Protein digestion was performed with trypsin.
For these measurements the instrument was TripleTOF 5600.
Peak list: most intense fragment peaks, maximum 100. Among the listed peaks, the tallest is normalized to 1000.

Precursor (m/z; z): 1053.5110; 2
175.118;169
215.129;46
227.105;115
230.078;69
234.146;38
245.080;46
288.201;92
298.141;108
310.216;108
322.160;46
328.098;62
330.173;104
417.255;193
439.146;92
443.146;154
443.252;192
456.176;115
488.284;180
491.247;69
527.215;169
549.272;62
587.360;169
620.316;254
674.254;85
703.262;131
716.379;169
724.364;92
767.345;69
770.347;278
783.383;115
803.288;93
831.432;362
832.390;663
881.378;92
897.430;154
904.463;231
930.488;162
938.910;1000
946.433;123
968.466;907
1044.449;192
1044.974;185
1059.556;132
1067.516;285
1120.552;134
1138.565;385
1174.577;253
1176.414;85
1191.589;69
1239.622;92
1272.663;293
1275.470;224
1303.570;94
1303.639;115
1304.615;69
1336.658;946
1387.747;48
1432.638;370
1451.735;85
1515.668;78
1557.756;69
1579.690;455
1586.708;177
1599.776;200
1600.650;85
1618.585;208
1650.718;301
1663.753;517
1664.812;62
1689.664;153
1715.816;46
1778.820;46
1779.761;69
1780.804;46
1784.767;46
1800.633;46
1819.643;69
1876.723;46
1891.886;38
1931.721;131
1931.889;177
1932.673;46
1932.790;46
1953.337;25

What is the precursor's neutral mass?
By the relation M = (m/z − 1.00728) × 2, M is 2105.007 Da.

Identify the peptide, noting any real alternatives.
- ITIDPDDPTAVANYAQVM(ox)R (0.99)

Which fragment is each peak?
{"y1 +R": 175.12, "y2 +M(ox)": 322.16, "y4 +QV": 549.27, "y5 +A": 620.32, "y6 +Y": 783.38, "y7 +N": 897.43, "y9 +VA": 1067.52, "y11 +TA": 1239.62, "y12 +P": 1336.66, "y15 +PDD": 1663.75, "y15 2+": 832.39, "y16 +D": 1778.82, "y17 +I": 1891.89, "y17 2+": 946.43, "b4": 443.25, "b7 +PDD": 770.35, "b9 +PT": 968.47, "b11 +AV": 1138.57, "b15": 1557.76, "b18 +QVM(ox)": 1931.89, "y8-CH4SO": 904.46, "y12-CH4SO": 1272.66, "y15-CH4SO": 1599.78, "y16-NH3 2+": 881.38, "b3-H2O": 310.22, "b11-H2O": 1120.55, "b12-H2O": 1191.59}
Probably co-isolated: DNPEAM(ox)EEDEVDEVAEIR, 2+, precursor 1053.44. Ions: b2 230.08, y2 288.20, b4 456.18, y4 488.28, b7 803.29, y8 930.49, b11 1275.47, y12 1432.64, y14 1650.72, y15 1779.76